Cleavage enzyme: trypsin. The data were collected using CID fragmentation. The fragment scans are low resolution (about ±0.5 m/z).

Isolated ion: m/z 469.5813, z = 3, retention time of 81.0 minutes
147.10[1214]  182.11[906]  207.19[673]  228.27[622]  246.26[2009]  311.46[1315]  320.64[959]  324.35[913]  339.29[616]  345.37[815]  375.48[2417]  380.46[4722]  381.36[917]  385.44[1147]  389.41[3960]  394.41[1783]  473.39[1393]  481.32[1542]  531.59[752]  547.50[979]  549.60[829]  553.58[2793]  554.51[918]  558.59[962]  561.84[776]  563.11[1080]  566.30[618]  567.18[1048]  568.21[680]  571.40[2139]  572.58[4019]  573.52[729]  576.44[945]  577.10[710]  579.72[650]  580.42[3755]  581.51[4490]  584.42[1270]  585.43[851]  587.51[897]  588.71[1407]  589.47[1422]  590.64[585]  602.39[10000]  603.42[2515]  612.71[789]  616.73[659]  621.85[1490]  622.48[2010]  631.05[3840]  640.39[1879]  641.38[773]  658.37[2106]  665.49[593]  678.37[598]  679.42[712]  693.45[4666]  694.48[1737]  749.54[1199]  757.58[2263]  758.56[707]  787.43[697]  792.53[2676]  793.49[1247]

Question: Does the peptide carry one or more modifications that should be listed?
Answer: No, none to report.

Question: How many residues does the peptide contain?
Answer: It has 12 residues.

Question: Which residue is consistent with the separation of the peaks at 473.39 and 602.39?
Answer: They sit 129.00 apart, and that matches glutamate (E) (residue mass 129.04).

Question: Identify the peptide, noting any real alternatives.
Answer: ERLGDSFEQVVK (confidence 99%)

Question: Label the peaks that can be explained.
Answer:
  147.10 y1
  228.27 y2-H2O
  246.26 y2
  345.37 y3
  375.48 y6^2+
  394.41 b7-H2O^2+
  473.39 y4
  571.40 b5
  572.58 b10-H2O^2+
  581.51 b10^2+
  584.42 y5-H2O
  602.39 y5
  603.42 y5 M+1
  621.85 b11-H2O^2+
  631.05 b11^2+
  640.39 b6-H2O
  658.37 b6
  749.54 y6
  787.43 b7-H2O

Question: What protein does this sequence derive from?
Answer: D-arabinose 5-phosphate isomerase (B9G79_14465, A0A1Z3NB16, Bdellovibrio bacteriovorus), residues 24 to 35.

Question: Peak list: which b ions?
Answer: b5, b6, b10 and b11.